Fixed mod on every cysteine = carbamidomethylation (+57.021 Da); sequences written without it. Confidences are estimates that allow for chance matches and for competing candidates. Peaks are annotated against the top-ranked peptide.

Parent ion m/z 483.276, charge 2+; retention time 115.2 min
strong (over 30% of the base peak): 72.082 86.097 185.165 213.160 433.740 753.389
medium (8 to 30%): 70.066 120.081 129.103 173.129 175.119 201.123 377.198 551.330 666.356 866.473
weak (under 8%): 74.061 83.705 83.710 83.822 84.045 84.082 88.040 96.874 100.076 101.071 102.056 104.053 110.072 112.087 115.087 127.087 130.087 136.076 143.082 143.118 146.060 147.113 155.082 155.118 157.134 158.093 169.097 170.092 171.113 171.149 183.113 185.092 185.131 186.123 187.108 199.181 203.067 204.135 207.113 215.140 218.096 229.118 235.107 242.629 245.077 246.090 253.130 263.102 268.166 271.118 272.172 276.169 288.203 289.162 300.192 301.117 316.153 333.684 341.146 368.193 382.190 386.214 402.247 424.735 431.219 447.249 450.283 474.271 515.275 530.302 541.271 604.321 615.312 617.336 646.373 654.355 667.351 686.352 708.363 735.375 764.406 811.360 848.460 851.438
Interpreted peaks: 72.082 = imm V; 74.061 = imm T; 84.082 = imm K-NH3; 86.097 = imm L/I; 88.040 = imm D; 112.087 = imm R-NH3; 120.081 = imm F; 158.093 = y1-NH3; 173.129 = int(LS-CO); 175.119 = y1; 183.113 = int(LS-H2O); 185.165 = a2; 201.123 = int(LS); 203.067 = int(SD); 213.160 = b2; 276.169 = y4++; 300.192 = b3; 316.153 = int(LSD); 333.684 = y5++; 368.193 = y6-H2O++; 377.198 = y6++; 424.735 = y7-H2O++; 433.740 = y7++; 450.283 = y3; 474.271 = p-H2O++; 551.330 = y4; 666.356 = y5; 735.375 = y6-H2O; 753.389 = y6; 848.460 = y7-H2O; 866.473 = y7
Match: VLSDTFKR (prob. 99%)
Elemental formula: C43H72N12O13
Theoretical neutral mass: 964.5342 Da
Matched intensity: 75%
Bond coverage: 6 of 7
Peptide ends: one end was not made by the enzyme
Stretches of unproven order: F6-K7

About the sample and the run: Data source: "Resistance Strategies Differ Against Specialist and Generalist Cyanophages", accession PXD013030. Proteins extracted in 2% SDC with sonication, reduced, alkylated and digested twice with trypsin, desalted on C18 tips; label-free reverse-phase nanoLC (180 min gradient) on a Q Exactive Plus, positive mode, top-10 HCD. Sample conditions: organism: Synechococcus; treatment: cyanophage infection. The digest was prepared with trypsin. Fragmented by HCD.